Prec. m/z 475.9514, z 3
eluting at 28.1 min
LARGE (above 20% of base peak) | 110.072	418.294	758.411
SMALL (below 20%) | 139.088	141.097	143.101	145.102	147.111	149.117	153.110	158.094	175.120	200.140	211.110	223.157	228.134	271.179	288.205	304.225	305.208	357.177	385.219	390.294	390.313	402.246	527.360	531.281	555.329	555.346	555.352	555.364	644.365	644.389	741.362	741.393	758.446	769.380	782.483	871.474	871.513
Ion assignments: 110.072 = imm(H); 158.094 = y1-NH3; 175.120 = y1; 200.140 = int(IN-CO); 228.134 = int(IN); 271.179 = y2-NH3; 288.205 = y2; 357.177 = int(NIE); 385.219 = y3-NH3; 390.294 = a1; 402.246 = y3; 418.294 = b1; 527.360 = a2; 531.281 = y4; 555.352 = b2; 644.365 = y5; 741.393 = y6-NH3; 758.411 = y6; 782.483 = b4; 871.513 = y7
Match: [+304.2054]-LHINIENLR (confident)
PTMs: an iTRAQ 8-plex tag on the N-terminus
Calculated mass: 1424.8407 Da
Explained intensity: 73%
Backbone bonds with an ion: 8 of 8
From protein: FHA domain-containing protein (SLMAP, A0ABI7ZV68)
Species: Felis catus
Order taken from the database: none

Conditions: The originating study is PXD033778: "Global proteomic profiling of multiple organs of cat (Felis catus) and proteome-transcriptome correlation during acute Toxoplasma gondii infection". Sample organism: Felis catus. Cleaved with trypsin. Run on TripleTOF 5600.